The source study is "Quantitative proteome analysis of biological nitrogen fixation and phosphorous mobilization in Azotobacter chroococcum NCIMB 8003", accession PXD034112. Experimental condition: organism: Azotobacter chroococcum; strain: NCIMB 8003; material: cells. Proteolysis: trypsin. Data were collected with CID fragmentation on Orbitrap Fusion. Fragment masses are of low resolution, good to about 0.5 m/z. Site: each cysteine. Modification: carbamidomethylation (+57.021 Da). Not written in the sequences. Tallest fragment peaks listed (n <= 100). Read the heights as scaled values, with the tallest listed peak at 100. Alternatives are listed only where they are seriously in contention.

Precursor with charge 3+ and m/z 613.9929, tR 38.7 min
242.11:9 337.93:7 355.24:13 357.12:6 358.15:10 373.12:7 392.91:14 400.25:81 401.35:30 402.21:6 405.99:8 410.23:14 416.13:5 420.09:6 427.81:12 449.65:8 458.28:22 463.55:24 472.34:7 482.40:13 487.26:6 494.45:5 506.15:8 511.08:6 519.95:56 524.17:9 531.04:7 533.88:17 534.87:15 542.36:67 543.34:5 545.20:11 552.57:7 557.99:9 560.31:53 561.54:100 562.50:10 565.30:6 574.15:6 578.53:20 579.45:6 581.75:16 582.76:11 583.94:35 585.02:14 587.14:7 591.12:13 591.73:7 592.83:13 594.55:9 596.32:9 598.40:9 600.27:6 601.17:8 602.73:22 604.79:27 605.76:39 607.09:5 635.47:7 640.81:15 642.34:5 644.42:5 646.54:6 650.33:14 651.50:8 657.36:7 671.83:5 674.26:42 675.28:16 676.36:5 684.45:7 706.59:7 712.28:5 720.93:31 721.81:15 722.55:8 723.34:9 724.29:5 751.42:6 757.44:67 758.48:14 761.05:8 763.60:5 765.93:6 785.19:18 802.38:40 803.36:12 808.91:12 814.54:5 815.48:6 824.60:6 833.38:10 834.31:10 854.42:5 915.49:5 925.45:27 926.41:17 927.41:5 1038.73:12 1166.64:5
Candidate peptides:
  LVDKSDVPALQNCPQR 50%
  IVDKSDVPALQNCPQR 50%
Leucine and isoleucine cannot be told apart here.
Peak identities (top candidate):
ion	m/z
y3+	400.25
y4+	560.31
y5+	674.26
y6+	802.38
y7+	915.49
y7++	458.28
y9++	542.36
y10++	591.73
y14++	814.54
b7+	757.44
b8+	854.42
b8++	427.81
b9+	925.45
b9++	463.55
b10+	1038.73
b10++	519.95
b11+	1166.64
b11++	583.94
b13++	720.93
b15++	833.38
y3+ iso1	401.35
y5+ iso1	675.28
b7+ iso1	758.48
y6+ iso1	803.36
b9+ iso1	926.41